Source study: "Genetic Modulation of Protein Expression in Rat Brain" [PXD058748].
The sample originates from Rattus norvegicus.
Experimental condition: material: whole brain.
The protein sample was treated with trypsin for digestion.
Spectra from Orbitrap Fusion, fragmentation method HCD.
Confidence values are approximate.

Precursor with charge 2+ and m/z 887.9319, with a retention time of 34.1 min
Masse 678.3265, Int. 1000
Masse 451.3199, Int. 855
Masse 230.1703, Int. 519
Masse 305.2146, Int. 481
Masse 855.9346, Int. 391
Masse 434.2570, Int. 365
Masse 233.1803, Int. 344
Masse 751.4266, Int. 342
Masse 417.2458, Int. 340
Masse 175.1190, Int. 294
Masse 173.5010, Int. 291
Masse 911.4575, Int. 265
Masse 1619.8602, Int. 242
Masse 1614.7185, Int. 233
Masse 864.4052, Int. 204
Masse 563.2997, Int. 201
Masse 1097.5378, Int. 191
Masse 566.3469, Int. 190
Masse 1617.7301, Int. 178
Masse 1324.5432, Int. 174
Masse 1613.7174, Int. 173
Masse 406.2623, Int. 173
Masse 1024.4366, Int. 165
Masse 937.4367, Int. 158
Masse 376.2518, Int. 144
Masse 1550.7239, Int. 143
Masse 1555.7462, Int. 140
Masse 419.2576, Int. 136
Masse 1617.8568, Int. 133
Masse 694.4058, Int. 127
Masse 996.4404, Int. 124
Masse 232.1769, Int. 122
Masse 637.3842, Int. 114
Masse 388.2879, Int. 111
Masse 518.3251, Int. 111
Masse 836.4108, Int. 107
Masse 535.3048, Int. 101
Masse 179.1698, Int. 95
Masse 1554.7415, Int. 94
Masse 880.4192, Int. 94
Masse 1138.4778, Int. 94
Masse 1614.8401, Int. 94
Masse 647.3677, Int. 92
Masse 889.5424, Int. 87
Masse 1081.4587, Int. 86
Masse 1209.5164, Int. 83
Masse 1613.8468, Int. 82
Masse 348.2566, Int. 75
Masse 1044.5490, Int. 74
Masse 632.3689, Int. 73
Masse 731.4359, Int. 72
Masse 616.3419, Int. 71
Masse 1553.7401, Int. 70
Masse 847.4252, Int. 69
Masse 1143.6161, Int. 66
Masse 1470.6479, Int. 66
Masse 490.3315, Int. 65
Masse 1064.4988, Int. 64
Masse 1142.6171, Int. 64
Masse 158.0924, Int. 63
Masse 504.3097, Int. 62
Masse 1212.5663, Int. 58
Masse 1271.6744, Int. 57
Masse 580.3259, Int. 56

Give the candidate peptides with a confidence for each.
[TMTpro]-EEDWC[Carbamidomethyl]GGADK[TMTpro], confident, 99%

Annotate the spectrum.
451.3199 y1; 566.3469 y2; 637.3842 y3; 694.4058 y4; 751.4266 y5; 911.4575 y6; 1097.5378 y7; 1212.5663 y8; 434.2570 b1; 563.2997 b2; 678.3265 b3; 864.4052 b4; 1024.4366 b5; 1081.4587 b6; 1138.4778 b7; 1209.5164 b8; 1324.5432 b9; 406.2623 a1; 535.3048 a2; 836.4108 a4; 996.4404 a5; 305.2146 intact tag
Likely also present: [TMTpro]-AQQVAVQEQEIAR (2+), giving 175.1190 y1; 504.3097 b2; 616.3419 y5; 632.3689 b3; 731.4359 b4; 1142.6171 y10